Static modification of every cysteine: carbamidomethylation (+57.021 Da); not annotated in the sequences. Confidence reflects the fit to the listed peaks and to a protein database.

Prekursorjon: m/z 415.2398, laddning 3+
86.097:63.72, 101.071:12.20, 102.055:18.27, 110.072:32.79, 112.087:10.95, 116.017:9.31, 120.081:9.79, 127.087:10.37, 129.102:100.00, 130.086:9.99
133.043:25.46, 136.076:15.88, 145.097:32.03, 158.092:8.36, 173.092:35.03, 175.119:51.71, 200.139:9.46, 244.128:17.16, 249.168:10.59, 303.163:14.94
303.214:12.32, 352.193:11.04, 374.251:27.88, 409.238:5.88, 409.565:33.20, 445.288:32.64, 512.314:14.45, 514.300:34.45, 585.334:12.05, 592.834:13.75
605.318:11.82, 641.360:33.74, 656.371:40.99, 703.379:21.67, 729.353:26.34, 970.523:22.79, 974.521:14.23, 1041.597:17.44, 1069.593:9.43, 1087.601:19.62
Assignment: RIARPGTMSVR
Probability correct: 98%
Formula: C51H94N20O14S | Share of listed intensity explained: 30% | Bond coverage: 5 of 10 | From protein: VWFA domain-containing protein (NEMVEDRAFT_v1g225879, A8DW18) | Residues: 162-172 | Taxon: Nematostella vectensis | Observed mass: 1242.698 Da | Peptide ends: one end was not made by the enzyme
Annotation: {"86.097": "immonium L/I", "112.087": "immonium R-NH3", "127.087": "b(2)-NH3++", "158.092": "y(1)-NH3", "175.119": "y(1)", "249.168": "b(4)++", "409.238": "precursor-H2O+++", "409.565": "precursor-NH3+++", "970.523": "b(9)", "974.521": "y(9)", "1041.597": "a(10)", "1069.593": "b(10)", "1087.601": "y(10)"}

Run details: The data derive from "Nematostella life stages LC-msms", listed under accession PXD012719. Derived from Nematostella vectensis. Digested with trypsin. Analysis was carried out on Q Exactive. Charge deconvolution was applied to those fragments whose charge was readable.